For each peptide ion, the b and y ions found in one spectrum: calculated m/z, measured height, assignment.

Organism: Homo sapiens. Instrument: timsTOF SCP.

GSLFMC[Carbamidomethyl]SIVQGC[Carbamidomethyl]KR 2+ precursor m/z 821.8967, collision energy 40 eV
(303.2139,66) y(2), (405.2133,43) b(4), (463.2446,42) y(3), (520.2661,26) y(4), (536.2537,43) b(5), (648.3246,100) y(5),
(696.2844,56) b(6), (747.3930,67) y(6), (860.4771,16) y(7), (896.4005,21) b(8), (947.5091,43) y(8), (1107.5398,83) y(9),
(1238.5802,8) y(10)

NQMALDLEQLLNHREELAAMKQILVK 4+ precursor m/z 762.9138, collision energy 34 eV
(243.1088,38) b(2), (246.1812,48) y(2), (374.1493,52) b(3), (445.1864,57) b(4), (472.3493,20) y(4), (600.4079,59) y(5),
(728.5029,7) y(6), (760.8799,100) b(13) 2+, (786.3815,56) b(7), (890.4985,45) y(15) 2+, (930.5805,25) y(8), (947.0406,44) y(16) 2+,
(1003.5826,19) y(17) 2+

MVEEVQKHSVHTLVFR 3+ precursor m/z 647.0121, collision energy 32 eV
(231.1162,38) b(2), (322.1874,30) y(2), (360.1588,26) b(3), (386.7269,100) y(6) 2+, (421.2558,30) y(3), (436.2611,76) y(7) 2+,
(479.7771,33) y(8) 2+, (489.2014,45) b(4), (534.3398,41) y(4), (548.3065,39) y(9) 2+, (612.3540,38) y(10) 2+, (635.3875,5) y(5),
(676.3833,35) y(11) 2+, (716.3284,33) b(6), (725.9175,51) y(12) 2+, (759.8903,41) b(13) 2+, (772.4464,23) y(6), (854.9601,12) y(14) 2+,
(904.4943,54) y(15) 2+, (958.5469,41) y(8), (981.4822,35) b(8)

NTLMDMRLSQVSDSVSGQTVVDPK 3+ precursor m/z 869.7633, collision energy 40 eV
(216.0979,5) b(2), (244.1656,100) y(2), (329.1819,22) b(3), (359.1925,25) y(3), (422.2322,15) y(8) 2+, (458.2609,48) y(4),
(460.2224,32) b(4), (488.2411,36) b(8) 2+, (531.7571,40) b(9) 2+, (557.3293,15) y(5), (575.2494,28) b(5), (595.7864,17) b(10) 2+,
(616.3119,18) y(12) 2+, (645.3207,16) b(11) 2+, (658.3770,15) y(6), (659.8279,20) y(13) 2+, (688.8367,13) b(12) 2+, (706.2899,10) b(6),
(746.3502,21) b(13) 2+, (773.3914,22) y(15) 2+, (786.4356,15) y(7), (789.8661,39) b(14) 2+, (816.9074,32) y(16) 2+, (839.4004,14) b(15) 2+,
(843.4570,20) y(8), (862.3910,23) b(7), (873.4494,18) y(17) 2+, (911.4271,8) b(17) 2+, (930.4891,62) y(9), (951.5000,24) y(18) 2+,
(975.4564,9) b(18) 2+, (975.4750,20) b(8), (1017.0202,11) y(19) 2+, (1029.5575,24) y(10), (1062.5071,21) b(9), (1074.5337,7) y(20) 2+,
(1075.5144,12) b(20) 2+, (1116.5895,25) y(11), (1140.0540,10) y(21) 2+, (1196.5959,8) y(22) 2+

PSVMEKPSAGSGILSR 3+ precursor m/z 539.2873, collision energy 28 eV
(284.1605,72) b(3), (336.6729,81) b(6) 2+, (375.2350,54) y(3), (415.2010,89) b(4), (472.7616,100) y(10) 2+, (536.8091,91) y(11) 2+,
(544.2435,32) b(5), (545.3406,52) y(5), (632.3726,47) y(6), (666.8506,92) y(13) 2+, (672.3385,94) b(6), (689.3940,55) y(7),
(759.9009,42) y(15) 2+, (760.4312,44) y(8), (856.4233,29) b(8), (944.5160,67) y(10), (1072.6110,20) y(11)

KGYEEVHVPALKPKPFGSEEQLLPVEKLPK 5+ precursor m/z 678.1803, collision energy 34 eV
(244.1656,41) y(2), (357.2314,22) y(6) 2+, (357.2496,12) y(3), (405.7578,32) y(7) 2+, (422.2034,100) b(7) 2+, (462.2999,13) y(8) 2+,
(471.7376,10) b(8) 2+, (478.2296,30) b(4), (485.3446,7) y(4), (520.2640,22) b(9) 2+, (555.7825,25) b(10) 2+, (582.8712,26) y(10) 2+,
(607.2722,19) b(5), (612.3246,37) b(11) 2+, (614.3872,19) y(5), (676.3721,17) b(12) 2+, (706.3406,60) b(6), (713.4556,23) y(6),
(810.5084,60) y(7), (843.3995,7) b(7), (923.5924,12) y(8), (942.4680,3) b(8), (1036.6765,6) y(9), (1039.5208,6) b(9),
(1112.0758,14) b(20) 2+, (1223.6418,20) b(11), (1232.6472,14) b(22) 2+

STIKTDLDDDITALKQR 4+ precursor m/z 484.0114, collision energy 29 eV
(303.1775,33) y(2), (358.7243,10) y(6) 2+, (415.2664,94) y(7) 2+, (430.2660,24) b(4), (431.2725,43) y(3), (472.7798,59) y(8) 2+,
(530.2933,49) y(9) 2+, (544.3566,100) y(4), (615.3937,80) y(5), (646.3406,28) b(6), (716.4413,46) y(6), (752.3861,44) y(13) 2+